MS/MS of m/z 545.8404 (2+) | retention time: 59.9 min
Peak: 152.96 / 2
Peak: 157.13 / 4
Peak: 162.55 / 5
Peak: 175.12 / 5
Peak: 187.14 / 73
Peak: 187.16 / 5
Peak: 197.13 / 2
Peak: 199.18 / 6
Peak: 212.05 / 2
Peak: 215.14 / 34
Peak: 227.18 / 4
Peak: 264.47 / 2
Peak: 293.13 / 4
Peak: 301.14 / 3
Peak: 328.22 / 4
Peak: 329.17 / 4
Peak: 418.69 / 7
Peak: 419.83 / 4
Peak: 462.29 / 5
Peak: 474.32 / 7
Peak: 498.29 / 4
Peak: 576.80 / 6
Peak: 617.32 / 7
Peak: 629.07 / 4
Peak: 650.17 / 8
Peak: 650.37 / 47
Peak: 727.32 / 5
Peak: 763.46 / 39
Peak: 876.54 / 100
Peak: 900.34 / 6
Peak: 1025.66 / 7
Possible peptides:
#1 TIIITSTITK (90%)
Modified residues: none
Elemental formula: C49H91N11O16
Error: +1.6 ppm
Cleavages seen: 4 of 9
Identified fragments:
876.54 → y_8
187.14 → a_2
650.37 → y_6
763.46 → y_7
215.14 → b_2
199.18 → II-CO internal
462.29 → y_4
328.22 → b_3
227.18 → II internal
197.13 → b_2-H2O

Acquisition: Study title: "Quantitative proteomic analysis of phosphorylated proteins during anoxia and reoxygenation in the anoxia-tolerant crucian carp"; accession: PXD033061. organism=Carassius carassius. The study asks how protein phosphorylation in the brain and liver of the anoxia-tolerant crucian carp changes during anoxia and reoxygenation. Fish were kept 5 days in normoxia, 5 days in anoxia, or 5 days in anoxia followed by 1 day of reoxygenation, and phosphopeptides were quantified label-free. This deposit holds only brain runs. The protease here was trypsin. These spectra were measured on Q Exactive.